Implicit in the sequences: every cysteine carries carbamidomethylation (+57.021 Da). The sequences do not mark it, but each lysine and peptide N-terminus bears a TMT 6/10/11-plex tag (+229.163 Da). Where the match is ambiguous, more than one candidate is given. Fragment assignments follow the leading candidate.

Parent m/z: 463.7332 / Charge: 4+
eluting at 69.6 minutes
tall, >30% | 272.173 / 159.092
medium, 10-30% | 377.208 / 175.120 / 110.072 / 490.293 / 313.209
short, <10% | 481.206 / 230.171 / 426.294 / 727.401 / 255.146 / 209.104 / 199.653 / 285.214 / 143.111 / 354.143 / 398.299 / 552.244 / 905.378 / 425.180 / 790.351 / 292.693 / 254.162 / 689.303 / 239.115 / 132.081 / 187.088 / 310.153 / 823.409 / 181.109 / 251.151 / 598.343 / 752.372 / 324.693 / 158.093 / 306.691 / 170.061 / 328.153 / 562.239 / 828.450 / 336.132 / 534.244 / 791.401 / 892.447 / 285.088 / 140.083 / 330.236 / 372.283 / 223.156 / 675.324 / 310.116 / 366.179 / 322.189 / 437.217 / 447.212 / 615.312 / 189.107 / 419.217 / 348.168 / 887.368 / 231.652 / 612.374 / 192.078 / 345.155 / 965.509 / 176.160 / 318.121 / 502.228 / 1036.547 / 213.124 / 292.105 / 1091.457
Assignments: {"y1 +R": 175.120, "y2 +P": 272.173, "y4 +DD": 502.228, "y5 +L": 615.312, "y6 +H": 752.372, "y7 +A": 823.409, "b1 +M[Oxidation]": 377.208, "b2 +I": 490.293, "b4 +WD": 791.401, "b5 +T": 892.447, "y1-NH3": 158.093, "y2-H2O": 254.162, "y2-NH3": 255.146, "b2-CH4SO": 426.294, "b3-CH4SO": 612.374, "b4-CH4SO": 727.401, "b5-CH4SO": 828.450, "b6-CH4SO": 965.509, "b7-CH4SO": 1036.547, "int. HA-CO": 181.109, "int. HA": 209.104, "int. HL-CO": 223.156, "int. TH": 239.115, "int. HL": 251.151, "int. THA": 310.153, "int. AHL": 322.189, "int. DTH-H2O": 336.132, "int. DTH": 354.143, "int. HLD": 366.179, "int. DTHA": 425.180, "int. AHLD": 437.217, "int. THAH": 447.212, "int. HLDD": 481.206, "imm. H": 110.072, "imm. W": 159.092, "cleaved tag": 230.171}
Top hit: M[Oxidation]IWDTHAHLDDPR [very high, 99%]
Mods: oxidation on M1
Calculated mass: 1850.8937 Da
Precursor error: +5.4 ppm
Explained intensity: 75%
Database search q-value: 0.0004
Protein: Hydrolase, TatD family (Dhaf_0068, B8FY32)
Taxon: Desulfitobacterium hafniense
Neutral mass: 1850.904 Da
Residues the ladder does not order: W3-D4

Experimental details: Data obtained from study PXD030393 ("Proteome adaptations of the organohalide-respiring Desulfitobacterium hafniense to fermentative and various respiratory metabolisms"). The sample was obtained from Desulfitobacterium hafniense DCB-2. Experimental condition: strain: DCB-2; material: cells; extract: OFF-Gel peptide fraction; fraction: 04. The enzyme used for digestion was trypsin. Fragment spectra were generated by HCD and measured on Orbitrap Fusion Lumos.